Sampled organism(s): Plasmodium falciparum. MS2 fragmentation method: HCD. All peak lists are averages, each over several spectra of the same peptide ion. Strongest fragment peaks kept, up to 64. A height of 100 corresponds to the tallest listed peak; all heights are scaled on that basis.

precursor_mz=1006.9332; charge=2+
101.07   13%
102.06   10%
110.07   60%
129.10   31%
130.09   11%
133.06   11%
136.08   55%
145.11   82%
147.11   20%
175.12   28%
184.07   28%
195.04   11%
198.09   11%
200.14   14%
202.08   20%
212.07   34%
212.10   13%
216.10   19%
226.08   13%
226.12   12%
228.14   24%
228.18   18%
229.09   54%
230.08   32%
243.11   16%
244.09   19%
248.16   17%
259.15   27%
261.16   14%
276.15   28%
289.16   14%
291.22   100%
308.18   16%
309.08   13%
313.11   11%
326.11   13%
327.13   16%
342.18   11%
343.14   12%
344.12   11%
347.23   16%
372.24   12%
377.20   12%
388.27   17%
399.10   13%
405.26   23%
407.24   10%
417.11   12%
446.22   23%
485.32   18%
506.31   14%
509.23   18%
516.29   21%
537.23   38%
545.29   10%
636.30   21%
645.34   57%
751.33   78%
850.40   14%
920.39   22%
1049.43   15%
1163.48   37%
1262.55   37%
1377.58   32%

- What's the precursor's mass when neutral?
  2011.852 Da, obtained as 2 × (m/z − 1.00728).

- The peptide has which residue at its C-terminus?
  The residue is arginine (R).

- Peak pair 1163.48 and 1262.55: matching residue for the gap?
  It works out to 99.07, which fits valine (V) (residue mass 99.07).

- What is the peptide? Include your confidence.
  - (+144.10)-MTC(+57.02)VDVNEC(+57.02)DELNNR [99%]

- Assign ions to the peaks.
  102.06 → immonium E
145.11 → whole tag
175.12 → y1
248.16 → a1
276.15 → b1
289.16 → y2
342.18 → internal LNN
377.20 → b2
509.23 → a3
516.29 → y4
537.23 → b3
636.30 → b4
645.34 → y5
751.33 → b5
850.40 → b6
920.39 → y7
1049.43 → y8
1163.48 → y9
1262.55 → y10
1377.58 → y11

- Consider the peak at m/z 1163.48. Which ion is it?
  The peak at m/z 1163.48 is the ion y9, which here means the last 9 residues (NECDELNNR), charge 1+.

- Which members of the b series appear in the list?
  b1, b2, b3, b4, b5 and b6.

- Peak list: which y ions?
  y1, y2, y4, y5, y7, y8, y9, y10 and y11.